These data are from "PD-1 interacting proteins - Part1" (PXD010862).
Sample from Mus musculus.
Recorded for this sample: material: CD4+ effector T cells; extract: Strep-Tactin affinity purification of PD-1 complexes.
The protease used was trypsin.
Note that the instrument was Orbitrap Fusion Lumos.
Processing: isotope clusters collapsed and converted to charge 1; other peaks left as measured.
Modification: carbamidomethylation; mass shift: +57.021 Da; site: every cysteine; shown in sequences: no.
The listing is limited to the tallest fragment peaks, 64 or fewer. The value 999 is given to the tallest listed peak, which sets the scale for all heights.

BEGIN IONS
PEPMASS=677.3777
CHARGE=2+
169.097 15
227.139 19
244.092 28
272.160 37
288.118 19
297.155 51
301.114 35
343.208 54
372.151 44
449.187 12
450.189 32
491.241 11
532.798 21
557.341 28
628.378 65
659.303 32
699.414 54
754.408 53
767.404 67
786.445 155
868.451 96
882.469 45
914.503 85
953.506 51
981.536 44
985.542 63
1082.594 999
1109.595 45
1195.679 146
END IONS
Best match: SALPAQSAATLPAR
Reliability: firm, 99%
PTMs: none
Intensity explained: 74%
Backbone bonds with an ion: 9 of 13
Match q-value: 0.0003
Protein: Spectrin beta chain, non-erythrocytic 1 (Sptbn1, Q62261)
Location: 2177-2190
Ions assigned: 169.097 is int. PA | 272.160 is b3 | 297.155 is int. PAQ | 343.208 is y3 | 532.798 is y11-H2O 2+ | 557.341 is y5 | 628.378 is y6 | 699.414 is y7 | 786.445 is y8 | 914.503 is y9 | 985.542 is y10 | 1082.594 is y11 | 1195.679 is y12